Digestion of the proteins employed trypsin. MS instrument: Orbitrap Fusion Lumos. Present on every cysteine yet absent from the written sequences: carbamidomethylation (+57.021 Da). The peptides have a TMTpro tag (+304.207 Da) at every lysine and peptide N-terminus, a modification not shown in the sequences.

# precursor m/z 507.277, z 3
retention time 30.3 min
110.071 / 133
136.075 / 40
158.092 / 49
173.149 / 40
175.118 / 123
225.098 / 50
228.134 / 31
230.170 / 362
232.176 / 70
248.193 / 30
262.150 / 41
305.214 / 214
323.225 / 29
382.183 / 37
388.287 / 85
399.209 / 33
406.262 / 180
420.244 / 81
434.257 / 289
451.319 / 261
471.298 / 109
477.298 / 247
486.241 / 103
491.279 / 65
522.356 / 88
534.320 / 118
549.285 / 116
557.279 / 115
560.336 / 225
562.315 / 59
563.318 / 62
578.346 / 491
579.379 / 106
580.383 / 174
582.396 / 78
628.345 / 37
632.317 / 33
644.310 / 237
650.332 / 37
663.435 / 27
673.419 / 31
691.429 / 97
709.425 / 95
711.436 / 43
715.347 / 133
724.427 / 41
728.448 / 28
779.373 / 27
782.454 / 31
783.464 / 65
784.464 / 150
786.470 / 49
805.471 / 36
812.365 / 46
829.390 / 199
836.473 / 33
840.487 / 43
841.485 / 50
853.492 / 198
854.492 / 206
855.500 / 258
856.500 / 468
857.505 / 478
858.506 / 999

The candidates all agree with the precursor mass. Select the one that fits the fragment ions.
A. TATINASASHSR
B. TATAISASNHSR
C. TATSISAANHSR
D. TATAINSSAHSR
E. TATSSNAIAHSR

Chosen: A (TATINASASHSR). Matching the b and y ions to the spectrum gives 13 for A, 6 for B, 6 for C, 8 for D and 6 for E.

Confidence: very high, 99%
Fragment matches: immonium H at 110.071, y1-NH3 at 158.092, y1 at 175.118, internal SH at 225.098, internal IN at 228.134, y2 at 262.150, cleaved tag at 305.214, y3-NH3 at 382.183, y3 at 399.209, b1 at 406.262, b2 at 477.298, y4 at 486.241, y5 at 557.279, b3-H2O at 560.336, b3 at 578.346, y6 at 644.310, a4 at 663.435, b4-H2O at 673.419, b4 at 691.429, y7 at 715.347, b5 at 805.471, y8-NH3 at 812.365, y8 at 829.390, b6-H2O at 858.506